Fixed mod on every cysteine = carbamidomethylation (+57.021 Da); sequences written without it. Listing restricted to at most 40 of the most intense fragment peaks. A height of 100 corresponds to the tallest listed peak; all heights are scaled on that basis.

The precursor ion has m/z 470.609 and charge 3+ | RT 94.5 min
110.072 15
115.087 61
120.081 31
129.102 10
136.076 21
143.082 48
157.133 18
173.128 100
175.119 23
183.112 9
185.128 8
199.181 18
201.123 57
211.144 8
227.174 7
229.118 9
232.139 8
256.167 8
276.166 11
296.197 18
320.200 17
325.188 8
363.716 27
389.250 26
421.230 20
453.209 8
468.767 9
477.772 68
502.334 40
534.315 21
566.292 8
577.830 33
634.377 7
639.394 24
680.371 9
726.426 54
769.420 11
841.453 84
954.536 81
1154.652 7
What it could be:
1. AALSILDSHLLTR (0.99)
PTMs: none | Matched intensity: 88% | Backbone bonds with an ion: 11 of 12 | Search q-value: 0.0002 | From protein: Elongation factor 1-gamma (GEV33_012805, A0A8J6H906) | Residues: 137-149 | Organism: Tenebrio molitor | Precursor neutral mass: 1408.805 Da
Matched peaks:
  173.128 LS-CO internal
  841.453 y7
  954.536 y8
  477.772 y8++
  115.087 a2
  201.123 LS internal
  726.426 y6
  143.082 b2
  502.334 y4
  577.830 y10++
  363.716 y6++
  389.250 y3
  639.394 y5
  175.119 y1
  534.315 y9++
  421.230 y7++
  199.181 IL-CO internal
  157.133 AL-CO internal
  320.200 y5++
  110.072 imm. H
  276.166 y2
  468.767 y8-H2O++
  183.112 LS-H2O internal
  229.118 LD internal
  453.209 LDSH internal
  325.188 b4-H2O
  256.167 b3
  185.128 AL internal
  1154.652 y10
  227.174 IL internal
  634.377 y11++

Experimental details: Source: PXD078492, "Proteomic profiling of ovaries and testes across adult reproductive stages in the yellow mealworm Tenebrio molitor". The sample analysed here came from Tenebrio molitor. Gonad proteins digested to peptides; EASY-nLC 1200 with C18 trap and 15 cm analytical column, 120-min gradient, Q Exactive HF, data-dependent acquisition. Sample conditions: material: ovary; time: 1 days post-eclosion. Digestion enzyme: trypsin. Fragmentation: HCD; instrument: Q Exactive HF.